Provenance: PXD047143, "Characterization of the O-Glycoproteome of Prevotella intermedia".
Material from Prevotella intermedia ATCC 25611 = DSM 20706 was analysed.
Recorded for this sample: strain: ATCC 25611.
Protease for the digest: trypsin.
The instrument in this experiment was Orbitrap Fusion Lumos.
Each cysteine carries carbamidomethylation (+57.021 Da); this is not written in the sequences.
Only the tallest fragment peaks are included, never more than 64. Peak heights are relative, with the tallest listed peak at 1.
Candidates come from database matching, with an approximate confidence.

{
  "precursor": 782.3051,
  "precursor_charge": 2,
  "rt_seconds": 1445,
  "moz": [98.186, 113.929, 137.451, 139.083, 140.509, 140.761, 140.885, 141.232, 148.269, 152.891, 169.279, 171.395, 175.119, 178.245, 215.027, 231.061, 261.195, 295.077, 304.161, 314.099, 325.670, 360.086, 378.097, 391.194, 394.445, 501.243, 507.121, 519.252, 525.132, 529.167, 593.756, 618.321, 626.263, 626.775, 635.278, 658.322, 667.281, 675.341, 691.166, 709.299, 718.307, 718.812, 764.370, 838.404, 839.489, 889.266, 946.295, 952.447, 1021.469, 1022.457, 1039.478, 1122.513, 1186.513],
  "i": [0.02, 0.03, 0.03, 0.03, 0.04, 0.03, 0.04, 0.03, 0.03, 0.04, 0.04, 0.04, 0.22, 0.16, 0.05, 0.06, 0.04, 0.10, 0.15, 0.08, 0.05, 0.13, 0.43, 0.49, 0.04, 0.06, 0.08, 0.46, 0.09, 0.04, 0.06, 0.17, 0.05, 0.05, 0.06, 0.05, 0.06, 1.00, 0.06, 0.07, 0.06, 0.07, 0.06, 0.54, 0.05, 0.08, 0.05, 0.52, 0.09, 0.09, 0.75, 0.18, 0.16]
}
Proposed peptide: DDM[Oxidation]M[Oxidation]SNYGVQSER - 0.99
Modifications: oxidation on M3 and oxidation on M4 | Chemical formula: C60H94N18O27S2 | Calculated monoisotopic mass: 1562.5977 Da | Precursor mass error: -1.3 ppm | Intensity explained: 83% | Bond coverage: 11 of 12 | From protein: Protein translocase subunit SecA (secA, A0A0T7APW0) | Protein's organism: Prevotella intermedia | Neutral mass: 1562.596 Da | Order not shown by the fragments: none
Assigned peaks: y1 175.12; b2 231.06; internal-M[Oxidation]M[Oxidation] 295.08; y2 304.16; b3-CH4SO 314.10; b3-H2O 360.09; b3 378.10; y3 391.19; y4-H2O 501.24; b4-H2O 507.12; y4 519.25; b4 525.13; y10²⁺ 593.76; y5 618.32; y11-CH4SO²⁺ 635.28; y11²⁺ 667.28; y6 675.34; y7 838.40; b7 889.27; b8 946.30; y8 952.45; y9-H2O 1021.47; y9-NH3 1022.46; y9 1039.48; y10-CH4SO 1122.51; y10 1186.51